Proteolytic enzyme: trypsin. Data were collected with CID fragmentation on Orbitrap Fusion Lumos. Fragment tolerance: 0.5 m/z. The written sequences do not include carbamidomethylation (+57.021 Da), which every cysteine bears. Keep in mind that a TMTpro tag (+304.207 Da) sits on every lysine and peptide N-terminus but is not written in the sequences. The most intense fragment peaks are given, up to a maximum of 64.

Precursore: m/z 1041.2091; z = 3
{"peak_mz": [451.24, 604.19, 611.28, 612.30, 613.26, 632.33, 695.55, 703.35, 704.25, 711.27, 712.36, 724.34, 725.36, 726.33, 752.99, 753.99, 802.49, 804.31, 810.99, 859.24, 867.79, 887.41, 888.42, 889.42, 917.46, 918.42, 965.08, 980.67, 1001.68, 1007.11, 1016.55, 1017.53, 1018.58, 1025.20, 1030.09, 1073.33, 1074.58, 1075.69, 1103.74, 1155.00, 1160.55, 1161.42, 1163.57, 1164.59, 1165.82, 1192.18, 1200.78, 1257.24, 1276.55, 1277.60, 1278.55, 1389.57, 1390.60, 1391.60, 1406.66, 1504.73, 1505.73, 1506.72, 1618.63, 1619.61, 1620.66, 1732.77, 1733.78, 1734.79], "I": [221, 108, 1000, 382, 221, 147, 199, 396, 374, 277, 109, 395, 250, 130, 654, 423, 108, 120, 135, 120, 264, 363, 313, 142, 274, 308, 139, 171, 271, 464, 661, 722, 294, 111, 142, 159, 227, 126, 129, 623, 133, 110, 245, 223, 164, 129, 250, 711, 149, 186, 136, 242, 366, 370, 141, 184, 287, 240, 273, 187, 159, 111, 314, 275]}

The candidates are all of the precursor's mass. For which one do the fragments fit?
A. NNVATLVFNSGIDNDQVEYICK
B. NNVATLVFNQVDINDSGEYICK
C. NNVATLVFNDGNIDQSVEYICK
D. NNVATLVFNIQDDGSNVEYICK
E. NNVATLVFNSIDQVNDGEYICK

Answer B: NNVATLVFNQVDINDSGEYICK.

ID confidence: 99%
Labelled peaks: 451.24 is y1 | 611.28 is y2 | 612.30 is y2+i | 632.33 is b3 | 695.55 is y9(2+) | 703.35 is b4 | 724.34 is y3 | 752.99 is b11(2+) | 804.31 is b5 | 859.24 is y12(2+) | 887.41 is y4 | 917.46 is b6 | 1016.55 is b7 or y5 | 1025.20 is b16(2+) | 1160.55 is y7 | 1161.42 is y7+i | 1163.57 is b8 | 1164.59 is b8+i | 1277.60 is b9 | 1278.55 is b9+i | 1389.57 is y9 | 1504.73 is b11 | 1732.77 is b13